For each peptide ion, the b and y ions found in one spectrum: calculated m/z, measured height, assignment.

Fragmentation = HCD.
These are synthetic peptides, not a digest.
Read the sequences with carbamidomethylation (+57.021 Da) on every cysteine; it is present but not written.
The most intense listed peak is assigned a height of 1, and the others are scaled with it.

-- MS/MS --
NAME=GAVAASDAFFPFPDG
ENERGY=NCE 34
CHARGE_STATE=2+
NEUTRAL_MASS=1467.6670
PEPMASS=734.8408
"m/z (Th)","Abundance","Ion"
"191.066","0.014","y2+"
"228.134","0.147","b3+"
"288.119","1.000","y3+"
"299.171","0.079","b4+"
"370.208","0.029","b5+"
"435.187","0.055","y4+"
"532.240","0.143","y5+"
"572.267","0.015","b7+"
"643.305","0.027","b8+"
"679.309","0.076","y6+"
"790.373","0.025","b9+"

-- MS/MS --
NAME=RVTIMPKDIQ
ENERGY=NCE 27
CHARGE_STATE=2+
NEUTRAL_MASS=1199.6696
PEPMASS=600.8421
"m/z (Th)","Abundance","Ion"
"147.076","0.061","y1+"
"260.160","0.027","y2+"
"357.224","0.007","b3+"
"375.187","0.005","y3+"
"470.309","0.040","b4+"
"471.265","0.153","b8++"
"527.807","0.121","b9++"
"600.335","0.623","y5+"
"601.349","1.000","b5+"
"731.376","0.009","y6+"
"826.497","0.038","b7+"
"941.524","0.047","b8+"
"1054.608","0.015","b9+"

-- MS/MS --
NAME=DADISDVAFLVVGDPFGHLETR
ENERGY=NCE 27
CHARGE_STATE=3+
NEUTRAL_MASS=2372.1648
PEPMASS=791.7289
"m/z (Th)","Abundance","Ion"
"187.071","0.235","b2+"
"302.098","0.705","b3+"
"415.182","0.101","b4+"
"502.214","0.142","b5+"
"663.844","0.235","y12++"
"720.386","0.155","y13++"
"793.920","0.231","y14++"
"829.438","0.476","y15++"
"878.973","0.250","y16++"
"936.486","0.319","y17++"
"956.495","0.458","y8+"
"980.002","1.000","y18++"
"1036.544","0.112","y19++"
"1094.058","0.178","y20++"
"1128.543","0.407","y10+"
"1227.612","0.371","y11+"
"1326.680","0.161","y12+"

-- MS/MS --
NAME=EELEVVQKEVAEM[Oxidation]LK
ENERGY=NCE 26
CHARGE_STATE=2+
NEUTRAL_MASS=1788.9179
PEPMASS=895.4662
"m/z (Th)","Abundance","Ion"
"147.113","0.181","y1+"
"259.092","0.401","b2+"
"260.197","0.237","y2+"
"372.177","0.274","b3+"
"407.232","0.372","y3+"
"501.219","0.779","b4+"
"536.275","0.307","y4+"
"592.314","0.035","b10++"
"600.288","0.861","b5+"
"607.312","0.482","y5+"
"645.360","0.376","y11++"
"692.354","0.118","b12++"
"699.356","0.448","b6+"
"706.380","0.329","y6+"
"709.882","0.442","y12++"
"765.871","0.137","b13++"
"766.424","0.864","y13++"
"822.413","0.193","b14++"
"827.415","0.161","b7+"
"830.945","0.180","y14++"
"835.423","0.642","y7+"
"955.509","0.056","b8+"
"963.518","0.675","y8+"
"1084.552","0.181","b9+"
"1091.577","0.821","y9+"
"1183.620","0.297","b10+"
"1190.645","1.000","y10+"
"1254.658","0.159","b11+"
"1289.713","0.317","y11+"
"1383.700","0.183","b12+"
"1418.756","0.132","y12+"

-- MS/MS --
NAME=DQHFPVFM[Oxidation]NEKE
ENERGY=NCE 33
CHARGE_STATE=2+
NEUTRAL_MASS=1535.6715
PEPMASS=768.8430
"m/z (Th)","Abundance","Ion"
"148.060","0.014","y1+"
"244.093","0.075","b2+"
"276.155","0.164","y2+"
"381.152","1.000","b3+"
"405.198","0.032","y3+"
"436.208","0.012","b7++"
"509.726","0.012","b8++"
"519.241","0.064","y4+"
"528.220","0.270","b4+"
"625.273","0.023","b5+"
"631.269","0.010","b10++"
"647.300","0.024","y10++"
"666.276","0.060","y5+"
"724.341","0.063","b6+"
"813.345","0.069","y6+"
"871.410","0.037","b7+"
"912.413","0.013","y7+"
"1009.466","0.271","y8+"
"1018.445","0.027","b8+"
"1132.488","0.008","b9+"
"1156.534","0.056","y9+"
"1261.531","0.009","b10+"
"1293.593","0.006","y10+"

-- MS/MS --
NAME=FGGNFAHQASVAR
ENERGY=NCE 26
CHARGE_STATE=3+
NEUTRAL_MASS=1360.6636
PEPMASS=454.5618
"m/z (Th)","Abundance","Ion"
"175.119","0.025","y1+"
"205.097","0.103","b2+"
"216.632","0.002","y4++"
"246.156","0.016","y2+"
"262.119","0.020","b3+"
"316.180","0.003","y6++"
"345.224","0.014","y3+"
"366.167","0.011","b7++"
"376.162","0.020","b4+"
"384.709","0.095","y7++"
"420.228","0.069","y8++"
"432.257","0.047","y4+"
"465.714","0.002","b9++"
"493.762","0.073","y9++"
"503.294","0.081","y5+"
"509.230","0.001","b10++"
"523.230","0.005","b5+"
"550.783","0.046","y10++"
"579.294","0.333","y11++"
"594.267","0.004","b6+"
"607.805","1.000","y12++"
"631.352","0.087","y6+"
"731.326","0.006","b7+"
"768.411","0.059","y7+"
"839.448","0.027","y8+"
"986.517","0.004","y9+"

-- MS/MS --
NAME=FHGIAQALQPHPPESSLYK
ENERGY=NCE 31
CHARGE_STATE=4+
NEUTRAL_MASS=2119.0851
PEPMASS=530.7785
"m/z (Th)","Abundance","Ion"
"147.113","0.441","y1+"
"263.642","0.029","b5++"
"285.135","0.252","b2+"
"310.176","0.187","y2+"
"327.672","0.101","b6++"
"342.156","0.226","b3+"
"363.190","0.151","b7++"
"363.687","0.036","y6++"
"412.213","0.053","y7++"
"455.240","0.242","b4+"
"460.740","0.320","y8++"
"510.292","0.107","y4+"
"526.277","0.428","b5+"
"529.269","0.294","y9++"
"577.796","0.367","y10++"
"597.324","0.096","y5+"
"641.825","0.048","y11++"
"654.336","0.283","b6+"
"698.367","0.195","y12++"
"725.373","0.532","b7+"
"726.367","0.253","y6+"
"733.886","0.151","y13++"
"823.420","0.128","y7+"
"838.457","0.056","b8+"
"849.423","0.087","b16++"
"920.472","1.000","y8+"
"1057.531","0.071","y9+"

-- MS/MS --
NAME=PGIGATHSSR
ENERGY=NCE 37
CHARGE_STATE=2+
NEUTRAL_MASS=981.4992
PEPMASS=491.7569
"m/z (Th)","Abundance","Ion"
"155.081","0.648","b2+"
"175.119","0.155","y1+"
"268.166","0.126","b3+"
"325.187","0.110","b4+"
"349.183","0.209","y3+"
"486.242","0.117","y4+"
"587.290","0.216","y5+"
"715.348","1.000","y7+"
"828.432","0.180","y8+"
"885.454","0.506","y9+"

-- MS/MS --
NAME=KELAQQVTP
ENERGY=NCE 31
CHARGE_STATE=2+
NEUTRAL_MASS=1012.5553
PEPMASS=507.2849
"m/z (Th)","Abundance","Ion"
"116.071","1.000","y1+"
"217.118","0.464","y2+"
"349.695","0.164","b6++"
"371.229","0.118","b3+"
"449.753","0.281","b8++"
"570.325","0.136","b5+"
"698.383","0.360","b6+"
"797.452","0.433","b7+"
"898.499","0.351","b8+"

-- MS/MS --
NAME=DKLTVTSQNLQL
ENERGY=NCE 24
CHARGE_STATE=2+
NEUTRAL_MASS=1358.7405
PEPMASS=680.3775
"m/z (Th)","Abundance","Ion"
"132.102","0.091","y1+"
"244.129","0.203","b2+"
"260.160","0.861","y2+"
"357.213","0.185","b3+"
"373.245","0.115","y3+"
"458.261","0.344","b4+"
"487.287","0.086","y4+"
"494.259","0.263","b9++"
"550.801","0.606","b10++"
"557.329","0.907","b5+"
"614.830","0.438","b11++"
"615.346","0.312","y5+"
"658.377","0.398","b6+"
"702.378","0.172","y6+"
"745.409","0.112","b7+"
"803.426","0.374","y7+"
"873.468","0.211","b8+"
"902.494","0.098","y8+"
"987.511","0.554","b9+"
"1003.542","0.055","y9+"
"1100.595","1.000","b10+"
"1116.626","0.056","y10+"
"1228.653","0.131","b11+"